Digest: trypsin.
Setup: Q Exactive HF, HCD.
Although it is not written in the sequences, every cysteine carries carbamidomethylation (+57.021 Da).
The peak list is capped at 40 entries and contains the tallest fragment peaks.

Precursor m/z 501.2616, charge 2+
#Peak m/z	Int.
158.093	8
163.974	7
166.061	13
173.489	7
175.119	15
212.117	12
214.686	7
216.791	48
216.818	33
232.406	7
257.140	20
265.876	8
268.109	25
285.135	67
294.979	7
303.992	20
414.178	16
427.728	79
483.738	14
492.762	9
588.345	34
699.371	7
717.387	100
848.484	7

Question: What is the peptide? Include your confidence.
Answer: FHENTVVR (confidence 0.98)

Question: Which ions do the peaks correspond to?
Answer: {"y1": 175.119, "y5": 588.345, "y6": 717.387, "y7^2": 427.728, "b2": 285.135, "b3": 414.178, "y1-NH3": 158.093, "a2": 257.140}

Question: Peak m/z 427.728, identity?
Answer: m/z 427.728 represents y7^2, namely the last 7 residues (HENTVVR), charge 2+.

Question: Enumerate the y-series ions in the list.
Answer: y1, y5, y6 and y7.

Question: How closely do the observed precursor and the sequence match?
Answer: -0.4 ppm, based on a calculated m/z of 501.2618.

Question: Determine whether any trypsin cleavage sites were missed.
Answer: Missed cleavages: none.